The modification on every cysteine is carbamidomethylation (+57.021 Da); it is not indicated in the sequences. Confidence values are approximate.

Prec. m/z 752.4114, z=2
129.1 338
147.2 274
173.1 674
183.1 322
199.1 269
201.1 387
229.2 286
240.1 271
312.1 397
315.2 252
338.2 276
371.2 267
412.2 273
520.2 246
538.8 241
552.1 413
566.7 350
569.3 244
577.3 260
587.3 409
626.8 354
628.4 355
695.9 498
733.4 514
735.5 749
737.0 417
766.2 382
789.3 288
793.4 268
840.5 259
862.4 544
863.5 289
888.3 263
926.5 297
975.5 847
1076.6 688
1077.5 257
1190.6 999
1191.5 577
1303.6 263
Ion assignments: y1 +K 147.2 | y5 577.3 | y6 +R 733.4 | y7 +E 862.4 | y8 +I 975.5 | y9 +T 1076.6 | y9++ 538.8 | y10 +N 1190.6 | y11 +I 1303.6 | y12++ +S 695.9 | b2 +LS 201.1 | y1-H2O 129.1 | b2-H2O 183.1 | a2 173.1 | y7 13C 863.5 | y9 13C 1077.5 | y10 13C 1191.5
Call: LSINTIERPEGFK [0.99]
PTMs: none | Molecular formula: C67H110N18O21 | Precursor mass error: -0.7 ppm | Backbone bonds with an ion: 9 of 12 | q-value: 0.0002 | Precursor neutral mass: 1502.808 Da | Order not shown by the fragments: P9-F12

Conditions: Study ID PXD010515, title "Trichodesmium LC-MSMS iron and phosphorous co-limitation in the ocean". Organism of origin: Trichodesmium erythraeum IMS101. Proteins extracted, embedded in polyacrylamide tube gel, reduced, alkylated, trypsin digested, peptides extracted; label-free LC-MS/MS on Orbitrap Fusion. Recorded for this sample: strain: IMS101. The protease used was trypsin. The instrument used was Orbitrap Fusion. Low-resolution MS/MS; allow 0.5 m/z on fragment masses.